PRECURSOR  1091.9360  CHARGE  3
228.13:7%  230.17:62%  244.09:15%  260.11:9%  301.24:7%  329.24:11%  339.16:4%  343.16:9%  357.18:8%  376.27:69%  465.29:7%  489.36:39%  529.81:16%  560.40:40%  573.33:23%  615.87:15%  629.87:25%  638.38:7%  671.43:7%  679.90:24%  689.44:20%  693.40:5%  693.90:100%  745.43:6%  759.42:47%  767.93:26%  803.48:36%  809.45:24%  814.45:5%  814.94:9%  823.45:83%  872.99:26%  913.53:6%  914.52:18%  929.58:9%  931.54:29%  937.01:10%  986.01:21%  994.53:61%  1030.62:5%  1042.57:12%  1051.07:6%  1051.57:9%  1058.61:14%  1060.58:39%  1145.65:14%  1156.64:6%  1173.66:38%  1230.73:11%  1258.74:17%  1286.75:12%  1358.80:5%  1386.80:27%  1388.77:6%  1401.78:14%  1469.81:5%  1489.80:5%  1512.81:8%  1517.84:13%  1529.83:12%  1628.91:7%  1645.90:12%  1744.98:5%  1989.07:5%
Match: (tmt)-VNK(tmt)EESLQMQVQDILEQNEALK(tmt)
Estimated probability: 99%
Formula: C133[13C]12H244N33[15N]3O46S
Calculated mass: 3272.7895 Da
Precursor error: -1.0 ppm
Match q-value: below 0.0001
Source protein: Kinectin (KTN1, Q86UP2)
Order not shown by the fragments: N2-E4
Ions assigned:
y1+: 376.27
y2+: 489.36
y3+: 560.40
y4+: 689.44
y5+: 803.48
y6+: 931.54
y7+: 1060.58
y8+: 1173.66
y9+: 1286.75
y10+: 1401.78
y11+: 1529.83
y12+: 1628.91
b1+: 329.24
b4+: 929.58
b4++: 465.29
b5+: 1058.61
b5++: 529.81
b6+: 1145.65
b6++: 573.33
b7+: 1258.74
b7++: 629.87
b8+: 1386.80
b8++: 693.90
b9+: 1517.84
b9++: 759.42
b10+: 1645.90
b10++: 823.45
b11++: 872.99
b12++: 937.01
b13++: 994.53
b14++: 1051.07
y4-H2O+: 671.43
y6-H2O+: 913.53
y6-NH3+: 914.52
y7-H2O+: 1042.57
y8-NH3+: 1156.64
y11-NH3+: 1512.81
b10-H2O++: 814.45
b10-NH3++: 814.94
b13-NH3++: 986.01
a1+: 301.24
a8+: 1358.80
internal-QV: 228.13
internal-QD: 244.09
internal-QM: 260.11
internal-VQD: 343.16
internal-QDI: 357.18
tag ion: 230.17
b14++ isotope: 1051.57

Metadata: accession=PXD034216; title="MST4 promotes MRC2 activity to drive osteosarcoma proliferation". The sample originates from Homo sapiens. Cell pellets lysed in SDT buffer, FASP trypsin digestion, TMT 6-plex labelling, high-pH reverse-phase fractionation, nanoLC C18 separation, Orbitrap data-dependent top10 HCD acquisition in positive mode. Recorded for this sample: strain: SaOS-2; material: osteosarcoma cells; tmt mix: MST4 overexpression and empty vector control, three replicates each. Enzyme used for proteolysis: trypsin. Acquired on Orbitrap Fusion with HCD.